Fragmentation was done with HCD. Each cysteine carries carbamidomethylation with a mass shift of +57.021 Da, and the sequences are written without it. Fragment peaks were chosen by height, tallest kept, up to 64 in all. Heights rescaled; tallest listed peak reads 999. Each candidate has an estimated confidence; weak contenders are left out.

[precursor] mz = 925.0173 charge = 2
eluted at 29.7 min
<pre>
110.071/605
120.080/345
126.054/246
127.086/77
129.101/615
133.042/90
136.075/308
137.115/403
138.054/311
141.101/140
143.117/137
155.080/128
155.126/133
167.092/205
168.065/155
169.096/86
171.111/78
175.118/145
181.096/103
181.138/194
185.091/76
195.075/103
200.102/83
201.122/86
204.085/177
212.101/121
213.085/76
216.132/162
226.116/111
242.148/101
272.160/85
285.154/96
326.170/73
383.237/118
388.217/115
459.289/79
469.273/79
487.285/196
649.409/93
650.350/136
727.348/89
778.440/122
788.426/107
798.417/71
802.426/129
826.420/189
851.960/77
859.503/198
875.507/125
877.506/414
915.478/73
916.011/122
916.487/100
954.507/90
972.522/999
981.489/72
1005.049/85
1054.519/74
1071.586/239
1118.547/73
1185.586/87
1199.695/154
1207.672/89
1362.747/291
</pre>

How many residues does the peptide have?
16 residues long.

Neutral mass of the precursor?
Taking the proton mass 1.00728 off the m/z and then multiplying by 2 gives 1848.020 Da.

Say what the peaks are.
y3: 383.237
y8: 972.522
y9: 1071.586
y10: 1199.695
y11: 1362.747
b2: 216.132
b4: 388.217
b5: 487.285
b6: 650.350
b7: 778.440
b8: 877.506
b14^2: 802.426
b15^2: 851.960
y1-H2O: 129.101
y8-H2O: 954.507
b5-H2O: 469.273
b8-H2O: 859.503
a5: 459.289
precursor-H2O^2: 916.011
precursor-NH3^2: 916.487
internal AV-CO: 143.117
internal AV: 171.111
internal TAV: 272.160
internal PPFTFH: 727.348
immonium H: 110.071
immonium F: 120.080
immonium Y: 136.075

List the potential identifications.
{"SKTAVYKVPPFTFHVK": 0.90}